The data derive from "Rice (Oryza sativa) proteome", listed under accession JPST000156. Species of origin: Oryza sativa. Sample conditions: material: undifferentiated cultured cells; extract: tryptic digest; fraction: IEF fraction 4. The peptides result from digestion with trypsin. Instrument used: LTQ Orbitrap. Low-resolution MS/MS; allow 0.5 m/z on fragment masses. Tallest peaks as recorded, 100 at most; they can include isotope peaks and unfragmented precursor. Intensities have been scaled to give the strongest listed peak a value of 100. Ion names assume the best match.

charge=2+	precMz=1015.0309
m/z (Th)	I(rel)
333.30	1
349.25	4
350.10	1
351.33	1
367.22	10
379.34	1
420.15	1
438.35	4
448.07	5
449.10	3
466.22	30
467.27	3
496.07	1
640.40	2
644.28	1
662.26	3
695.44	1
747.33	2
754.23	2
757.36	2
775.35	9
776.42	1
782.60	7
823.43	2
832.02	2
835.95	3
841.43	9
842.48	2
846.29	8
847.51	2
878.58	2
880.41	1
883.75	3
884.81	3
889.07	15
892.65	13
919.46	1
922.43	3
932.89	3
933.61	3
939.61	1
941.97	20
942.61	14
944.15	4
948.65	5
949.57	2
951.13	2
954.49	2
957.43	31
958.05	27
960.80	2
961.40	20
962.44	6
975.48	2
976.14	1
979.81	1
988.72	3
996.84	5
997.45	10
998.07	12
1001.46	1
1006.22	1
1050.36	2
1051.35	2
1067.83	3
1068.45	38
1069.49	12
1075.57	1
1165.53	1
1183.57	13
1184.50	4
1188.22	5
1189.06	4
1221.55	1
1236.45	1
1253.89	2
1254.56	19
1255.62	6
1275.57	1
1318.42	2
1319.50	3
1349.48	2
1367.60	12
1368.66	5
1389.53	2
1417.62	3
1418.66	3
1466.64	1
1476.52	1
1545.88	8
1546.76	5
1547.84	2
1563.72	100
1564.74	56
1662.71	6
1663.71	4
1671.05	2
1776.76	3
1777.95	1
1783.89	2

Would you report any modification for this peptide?
None to report.

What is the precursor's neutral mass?
With 1.00728 as the proton mass, (m/z − 1.00728) × 2 = 2028.047 Da.

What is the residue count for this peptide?
A total of 20 residues.

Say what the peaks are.
349.25 = b3-H2O+, 367.22 = b3+, 448.07 = b4-H2O+, 466.22 = b4+, 467.27 = b4+ isotope, 662.26 = b6+, 775.35 = b7+, 776.42 = b7+ isotope, 782.60 = y16++, 832.02 = y17++, 841.43 = y8+, 842.48 = y8+ isotope, 846.29 = b8+, 889.07 = y18++, 892.65 = b18++, 941.97 = b19++, 954.49 = y9+, 957.43 = y19++, 961.40 = b9+, 962.44 = b9+ isotope, 1068.45 = y11+, 1069.49 = y11+ isotope, 1183.57 = y12+, 1184.50 = y12+ isotope, 1254.56 = y13+, 1255.62 = y13+ isotope, 1367.60 = y14+, 1368.66 = y14+ isotope, 1545.88 = y16-H2O+, 1563.72 = y16+, 1564.74 = y16+ isotope, 1662.71 = y17+, 1663.71 = y17+ isotope, 1776.76 = y18+, 1777.95 = y18+ isotope

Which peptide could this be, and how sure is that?
DHNVPVIADGGISNSGHIVK (very high)